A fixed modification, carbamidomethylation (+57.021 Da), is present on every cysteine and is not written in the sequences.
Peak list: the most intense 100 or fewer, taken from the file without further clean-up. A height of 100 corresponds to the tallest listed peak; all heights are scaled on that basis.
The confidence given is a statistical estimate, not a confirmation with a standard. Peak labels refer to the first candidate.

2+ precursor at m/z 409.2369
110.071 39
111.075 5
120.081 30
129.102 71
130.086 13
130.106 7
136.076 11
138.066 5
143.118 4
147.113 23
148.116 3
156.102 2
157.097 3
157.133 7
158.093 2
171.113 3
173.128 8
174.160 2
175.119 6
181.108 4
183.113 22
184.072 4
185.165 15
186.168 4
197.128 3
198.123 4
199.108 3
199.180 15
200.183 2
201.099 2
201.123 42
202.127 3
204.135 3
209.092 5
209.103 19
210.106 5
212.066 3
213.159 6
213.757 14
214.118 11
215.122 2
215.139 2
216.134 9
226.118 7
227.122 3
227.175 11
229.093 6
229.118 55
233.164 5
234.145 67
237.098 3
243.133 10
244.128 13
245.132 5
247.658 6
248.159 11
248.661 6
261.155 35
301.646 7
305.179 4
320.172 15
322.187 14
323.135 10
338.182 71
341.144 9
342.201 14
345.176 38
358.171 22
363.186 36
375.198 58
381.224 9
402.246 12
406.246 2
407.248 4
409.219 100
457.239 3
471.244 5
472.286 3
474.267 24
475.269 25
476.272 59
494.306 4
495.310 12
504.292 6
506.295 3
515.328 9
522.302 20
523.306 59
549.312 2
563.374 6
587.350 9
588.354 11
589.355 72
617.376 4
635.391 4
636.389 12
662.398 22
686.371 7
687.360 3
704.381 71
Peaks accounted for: y1-H2O 129.102, y1-NH3 130.086, y1-H2O M+1 130.106, y1 147.113, y1 M+1 148.116, a2 201.123, a2 M+1 202.127, y2-H2O 216.134, b2 229.118, y2 234.145, b3 342.201, y3-H2O 345.176, y3 363.186, internal DLLE 471.244, y4 476.272, y5 589.355, y6-H2O 686.371, y6-NH3 687.360, y6 704.381
Sequence: LDLLESK
Probability: 99%
Close rivals: -
Chemical formula: C36H64N8O13
Monoisotopic mass: 816.4593 Da
Share of listed intensity explained: 38%
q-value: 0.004
Neutral mass: 816.459 Da
Termini: one end was not made by the enzyme
Order not shown by the fragments: none

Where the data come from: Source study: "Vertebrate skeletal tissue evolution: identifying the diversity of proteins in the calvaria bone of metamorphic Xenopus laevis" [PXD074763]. Sample species: Xenopus laevis. The peptides come from proteins digested with trypsin. MS/MS acquired on Q Exactive HF-X. Processing: isotope clusters collapsed and converted to charge 1; other peaks left as measured.